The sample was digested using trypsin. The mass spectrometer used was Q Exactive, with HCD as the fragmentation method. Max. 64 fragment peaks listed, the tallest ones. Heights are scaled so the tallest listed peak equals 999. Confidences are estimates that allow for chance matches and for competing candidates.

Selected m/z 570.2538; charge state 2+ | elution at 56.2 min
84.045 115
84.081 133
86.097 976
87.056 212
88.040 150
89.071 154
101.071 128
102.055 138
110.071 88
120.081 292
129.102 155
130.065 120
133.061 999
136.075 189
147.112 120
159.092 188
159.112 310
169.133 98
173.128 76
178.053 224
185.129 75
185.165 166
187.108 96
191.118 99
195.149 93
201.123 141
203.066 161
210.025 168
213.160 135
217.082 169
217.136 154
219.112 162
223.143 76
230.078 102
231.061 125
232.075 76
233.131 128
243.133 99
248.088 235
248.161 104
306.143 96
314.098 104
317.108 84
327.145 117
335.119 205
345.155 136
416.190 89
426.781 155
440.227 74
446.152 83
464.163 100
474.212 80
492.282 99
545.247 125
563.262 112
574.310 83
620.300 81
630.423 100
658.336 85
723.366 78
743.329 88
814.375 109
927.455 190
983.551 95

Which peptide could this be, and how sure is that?
FASWALESDN (confidence 99%)

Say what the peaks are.
- 133.061: y1
- 86.097: imm(L/I)
- 120.081: imm(F)
- 248.088: y2
- 87.056: imm(N)
- 335.119: y3
- 159.092: imm(W)
- 217.082: int. ES
- 219.112: b2
- 203.066: int. SD
- 88.040: imm(D)
- 102.055: imm(E)
- 345.155: int. ASW
- 545.247: b5-H2O
- 231.061: y2-NH3
- 327.145: int. ASW-H2O
- 84.045: imm(E-H2O)
- 563.262: b5
- 230.078: y2-H2O
- 464.163: y4
- 191.118: a2
- 243.133: int. LE
- 306.143: b3
- 416.190: int. ASWA
- 658.336: b6-H2O
- 317.108: y3-H2O
- 446.152: y4-H2O
- 474.212: b4-H2O
- 185.129: int. AL

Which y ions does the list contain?
y1, y2, y3 and y4.

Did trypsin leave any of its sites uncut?
The peptide contains none.

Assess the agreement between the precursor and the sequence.
0.0 ppm, based on a calculated m/z of 570.2538.

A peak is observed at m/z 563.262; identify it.
At m/z 563.262: b5, corresponding to the first 5 residues (FASWA), charge 1+.